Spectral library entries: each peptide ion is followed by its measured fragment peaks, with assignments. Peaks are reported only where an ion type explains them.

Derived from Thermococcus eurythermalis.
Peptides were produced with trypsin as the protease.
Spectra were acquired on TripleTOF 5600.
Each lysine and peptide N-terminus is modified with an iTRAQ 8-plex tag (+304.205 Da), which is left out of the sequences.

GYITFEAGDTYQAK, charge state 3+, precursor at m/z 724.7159
136.074: 90 immonium Y
244.090: 17 int(AGD)
256.092: 30 int(GDT-H2O)
274.105: 22 int(GDT)
451.314: 90 y1
497.309: 28 a2
522.351: 98 y2
610.385: 17 a3
633.377: 41 y3-NH3
638.377: 92 b3
739.421: 100 b4
813.481: 22 y4
886.500: 20 b5
1015.541: 54 b6
1086.591: 26 b7
Confidence: very high, 99%

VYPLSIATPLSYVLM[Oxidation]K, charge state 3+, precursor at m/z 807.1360
136.076: 8 immonium Y
183.149: 16 int(PL-CO)
201.123: 5 int(LS)
211.144: 15 int(PL)
251.102: 6 int(SY)
280.166: 32 int(PLS-H2O)
298.176: 19 int(PLS)
376.283: 6 a1
404.276: 57 b1
451.313: 25 y1
534.355: 15 y2-CH4SO
539.346: 8 a2
567.339: 100 b2
598.361: 11 y2
664.390: 5 b3
711.439: 17 y3
746.504: 11 y4-CH4SO
749.477: 7 a4
777.474: 17 b4
810.496: 8 y4
846.501: 11 b5-H2O
864.511: 37 b5
909.565: 6 y5-CH4SO
959.584: 8 b6-H2O
973.576: 5 y5
977.595: 10 b6
1048.643: 19 b7
1060.595: 6 y6
1131.656: 13 b8-H2O
1149.681: 22 b8
1206.733: 5 y8-CH4SO
1270.722: 9 y8
Confidence: very high, 99%